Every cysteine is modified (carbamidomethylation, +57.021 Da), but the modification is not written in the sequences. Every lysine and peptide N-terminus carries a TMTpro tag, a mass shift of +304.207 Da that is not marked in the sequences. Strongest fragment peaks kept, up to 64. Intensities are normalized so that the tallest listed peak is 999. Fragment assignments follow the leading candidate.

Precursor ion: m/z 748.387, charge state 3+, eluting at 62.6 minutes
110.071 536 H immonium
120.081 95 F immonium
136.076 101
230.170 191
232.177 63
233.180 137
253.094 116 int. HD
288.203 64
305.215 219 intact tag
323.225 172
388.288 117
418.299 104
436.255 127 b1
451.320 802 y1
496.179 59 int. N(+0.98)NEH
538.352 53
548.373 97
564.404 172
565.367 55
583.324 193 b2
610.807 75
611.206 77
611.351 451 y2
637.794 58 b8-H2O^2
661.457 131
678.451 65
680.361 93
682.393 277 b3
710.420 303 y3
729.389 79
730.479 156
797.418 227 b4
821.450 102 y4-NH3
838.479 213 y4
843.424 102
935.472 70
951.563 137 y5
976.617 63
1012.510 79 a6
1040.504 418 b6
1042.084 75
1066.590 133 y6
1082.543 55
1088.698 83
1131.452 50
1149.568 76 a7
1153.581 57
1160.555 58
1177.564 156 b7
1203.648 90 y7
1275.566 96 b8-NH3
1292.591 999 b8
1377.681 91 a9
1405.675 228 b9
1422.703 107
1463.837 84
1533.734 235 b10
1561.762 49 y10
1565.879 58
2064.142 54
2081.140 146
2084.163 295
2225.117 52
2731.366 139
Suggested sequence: MFVN(+0.98)NEHDLQVCK - confident
Calculated mass: 2242.1372 Da; Share of listed intensity explained: 65%; Bonds covered: 11 of 12; Protein match: AP2-associated protein kinase 1 (Aak1, P0C1X8); Organism: Rattus norvegicus

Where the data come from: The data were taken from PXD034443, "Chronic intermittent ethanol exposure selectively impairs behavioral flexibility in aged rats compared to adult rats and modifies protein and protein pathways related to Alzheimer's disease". The sample is from Rattus norvegicus. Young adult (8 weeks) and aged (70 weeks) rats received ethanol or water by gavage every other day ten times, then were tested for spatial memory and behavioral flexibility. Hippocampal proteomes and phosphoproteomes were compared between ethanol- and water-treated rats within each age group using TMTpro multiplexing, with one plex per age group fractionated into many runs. Conditions of this sample: material: hippocampus; time: aged (70 weeks old at start); tmt mix: ethanol gavage and water gavage rats; fraction: 1. Digestion enzyme: trypsin. The experiment used Q Exactive HF as its mass spectrometer.